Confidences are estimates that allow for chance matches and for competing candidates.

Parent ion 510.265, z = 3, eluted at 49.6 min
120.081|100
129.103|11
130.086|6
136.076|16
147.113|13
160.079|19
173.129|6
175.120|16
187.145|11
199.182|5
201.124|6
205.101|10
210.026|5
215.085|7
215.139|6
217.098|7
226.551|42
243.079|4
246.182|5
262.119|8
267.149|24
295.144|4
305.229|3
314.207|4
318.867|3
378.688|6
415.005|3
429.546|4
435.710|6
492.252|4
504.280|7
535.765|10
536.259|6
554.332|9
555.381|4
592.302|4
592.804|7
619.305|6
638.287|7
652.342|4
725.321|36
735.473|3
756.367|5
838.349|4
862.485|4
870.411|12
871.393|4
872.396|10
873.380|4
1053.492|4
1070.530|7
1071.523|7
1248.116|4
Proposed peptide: MTLLSLNHDTVER, probability 99%
Mods: none
Share of listed intensity explained: 19%
Bonds covered: 7 of 12
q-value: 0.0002
Protein match: F-box domain-containing protein (FOMPIDRAFT_1025219, S8DUP3)
Residues: 7-19
Observed mass: 1527.773 Da
Order not fixed by the main ion series: M1-L4, T10-E12
What each peak is: 175.120 (y_1+) | 205.101 (a_2+) | 215.085 (b_2-H2O+) | 378.688 (y_6++) | 435.710 (y_7++) | 492.252 (y_8++) | 504.280 (y_4+) | 535.765 (y_9++) | 619.305 (y_5+) | 756.367 (y_6+) | 870.411 (y_7+) | 1053.492 (y_9-NH3+) | 1070.530 (y_9+)

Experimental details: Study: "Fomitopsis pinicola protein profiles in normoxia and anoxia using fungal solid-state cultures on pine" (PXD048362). The biological source of the sample is Fomitopsis pinicola. Enzyme used for proteolysis: trypsin. These spectra were measured on Orbitrap Exploris 480.